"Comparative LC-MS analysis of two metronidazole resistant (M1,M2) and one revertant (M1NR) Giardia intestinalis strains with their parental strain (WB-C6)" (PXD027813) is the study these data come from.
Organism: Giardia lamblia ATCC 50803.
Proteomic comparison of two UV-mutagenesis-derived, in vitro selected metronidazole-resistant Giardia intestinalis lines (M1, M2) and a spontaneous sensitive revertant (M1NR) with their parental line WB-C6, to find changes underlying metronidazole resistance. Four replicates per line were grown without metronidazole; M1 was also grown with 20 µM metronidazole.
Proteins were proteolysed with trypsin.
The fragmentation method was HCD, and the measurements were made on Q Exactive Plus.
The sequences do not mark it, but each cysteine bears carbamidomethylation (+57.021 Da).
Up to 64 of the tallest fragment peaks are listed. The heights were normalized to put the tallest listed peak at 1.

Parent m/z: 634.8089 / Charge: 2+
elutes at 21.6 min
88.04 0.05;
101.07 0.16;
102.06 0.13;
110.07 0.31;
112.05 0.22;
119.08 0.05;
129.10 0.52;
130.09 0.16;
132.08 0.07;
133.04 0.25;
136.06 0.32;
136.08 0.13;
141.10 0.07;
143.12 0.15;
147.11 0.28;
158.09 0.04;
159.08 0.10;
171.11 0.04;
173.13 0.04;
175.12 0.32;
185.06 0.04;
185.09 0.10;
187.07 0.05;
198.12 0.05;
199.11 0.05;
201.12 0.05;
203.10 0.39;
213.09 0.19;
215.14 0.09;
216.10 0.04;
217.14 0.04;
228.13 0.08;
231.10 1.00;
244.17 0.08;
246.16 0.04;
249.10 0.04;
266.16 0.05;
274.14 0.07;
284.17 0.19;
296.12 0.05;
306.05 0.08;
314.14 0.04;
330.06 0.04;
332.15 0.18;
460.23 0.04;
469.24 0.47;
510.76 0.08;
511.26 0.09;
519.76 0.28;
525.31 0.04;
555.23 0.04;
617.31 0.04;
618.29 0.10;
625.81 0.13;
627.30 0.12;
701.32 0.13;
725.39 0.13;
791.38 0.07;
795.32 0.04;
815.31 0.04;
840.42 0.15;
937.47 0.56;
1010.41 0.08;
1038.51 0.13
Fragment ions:
mz,ion
147.11,y1
284.17,y2
525.31,y5
725.39,y7
840.42,y8
937.47,y9
469.24,y9(2+)
1038.51,y10
519.76,y10(2+)
231.10,b2
332.15,b3
129.10,y1-H2O
130.09,y1-NH3
266.16,y2-H2O
460.23,y9-H2O(2+)
510.76,y10-H2O(2+)
213.09,b2-H2O
314.14,b3-H2O
203.10,a2
625.81,p-H2O(2+)
143.12,int(AV-CO)
159.08,int(DA-CO)
171.11,int(AV)
187.07,int(DA)
199.11,int(TP)
88.04,immonium D
102.06,immonium E
110.07,immonium H
511.26,y10-H2O(2+) 13C
Call: TETPDAEAAVHK
Conf.: near certain, 99%
Other candidates: -
Molecular formula: C53H85N15O21 | Calculated mass: 1267.6044 Da | Precursor error: -0.9 ppm | Explained intensity: 65% | Taxon: Giardia intestinalis | Precursor neutral mass: 1267.603 Da